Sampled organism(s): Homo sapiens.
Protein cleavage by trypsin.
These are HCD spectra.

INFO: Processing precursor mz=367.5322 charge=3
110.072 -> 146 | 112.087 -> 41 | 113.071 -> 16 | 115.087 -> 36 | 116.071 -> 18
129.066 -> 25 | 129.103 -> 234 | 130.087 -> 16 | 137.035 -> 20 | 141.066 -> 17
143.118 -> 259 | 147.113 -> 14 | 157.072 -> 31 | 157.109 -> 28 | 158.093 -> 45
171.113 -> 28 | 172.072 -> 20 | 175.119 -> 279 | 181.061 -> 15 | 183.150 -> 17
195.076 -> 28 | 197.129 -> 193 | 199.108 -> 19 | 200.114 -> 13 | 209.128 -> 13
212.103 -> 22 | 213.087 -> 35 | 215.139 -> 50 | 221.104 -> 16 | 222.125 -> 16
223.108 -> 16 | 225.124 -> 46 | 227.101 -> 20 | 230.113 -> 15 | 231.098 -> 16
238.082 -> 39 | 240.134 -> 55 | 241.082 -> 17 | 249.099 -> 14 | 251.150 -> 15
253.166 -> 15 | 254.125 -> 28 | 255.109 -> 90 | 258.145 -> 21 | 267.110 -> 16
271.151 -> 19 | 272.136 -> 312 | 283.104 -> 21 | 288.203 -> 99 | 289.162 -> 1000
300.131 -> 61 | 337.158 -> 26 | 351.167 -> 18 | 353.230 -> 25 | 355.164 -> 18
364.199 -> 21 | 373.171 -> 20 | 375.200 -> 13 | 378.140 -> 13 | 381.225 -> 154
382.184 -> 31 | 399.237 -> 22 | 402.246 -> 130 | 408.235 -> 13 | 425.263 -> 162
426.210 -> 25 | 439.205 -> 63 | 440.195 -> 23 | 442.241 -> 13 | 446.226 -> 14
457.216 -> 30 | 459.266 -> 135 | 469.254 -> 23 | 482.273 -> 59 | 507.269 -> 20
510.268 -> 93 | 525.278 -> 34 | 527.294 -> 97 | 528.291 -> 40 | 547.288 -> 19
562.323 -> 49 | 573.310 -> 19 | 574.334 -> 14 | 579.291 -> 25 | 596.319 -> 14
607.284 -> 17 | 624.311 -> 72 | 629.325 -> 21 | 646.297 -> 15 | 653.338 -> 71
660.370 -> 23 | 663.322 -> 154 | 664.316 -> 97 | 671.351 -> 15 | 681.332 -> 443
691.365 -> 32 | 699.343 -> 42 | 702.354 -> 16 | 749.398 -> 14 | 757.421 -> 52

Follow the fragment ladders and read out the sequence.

Neutral mass 1099.575 Da (precursor m/z 367.5322, 3+).

y series, read from the C-terminus, beginning at water plus a proton (19.018):
y1 175.119: +156.101 = R
y2 289.162: +114.043 = N
y3 402.246: +113.084 = L/I
y4 459.266: +57.020 = G
y5 573.310: +114.044 = N
y6 702.354: +129.044 = E
Mass difference, last y ion to MH+: 398.23 = an unassigned stretch

b series | from N-terminus | start H+ (1.007):
b 399.237: +398.230 = an unassigned stretch
b 699.343: +300.106 = a mass that would fit H + Y, or N + W
Step from the final b ion to the whole peptide (MH+ - H2O): 383.23 = an unassigned stretch

The steps fix [gap 398.230]ENGLNR, where a mass stands for residues that they leave open. Any L could be I.

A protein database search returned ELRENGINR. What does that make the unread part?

ELR accounts for the 398.230 gap (calc. 398.228).
The whole peptide comes to 1099.573 Da, against 1099.575 measured.

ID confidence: almost certain
Peak annotations: 289.162 = y2; 681.332 = b6-H2O; 272.136 = y2-NH3; 175.119 = y1; 143.118 = internal GI-CO; 381.225 = b3-H2O; 459.266 = y4; 402.246 = y3; 510.268 = b4-H2O; 624.311 = b5-H2O; 215.139 = a2; 225.124 = b2-H2O; 158.093 = y1-NH3; 699.343 = b6; 112.087 = immonium R-NH3; 457.216 = internal RENG; 171.113 = internal GI; 157.109 = y1-H2O; 399.237 = b3; 172.072 = internal NG; 573.310 = y5; 271.151 = y2-H2O; 702.354 = y6; 671.351 = a6; 442.241 = y4-NH3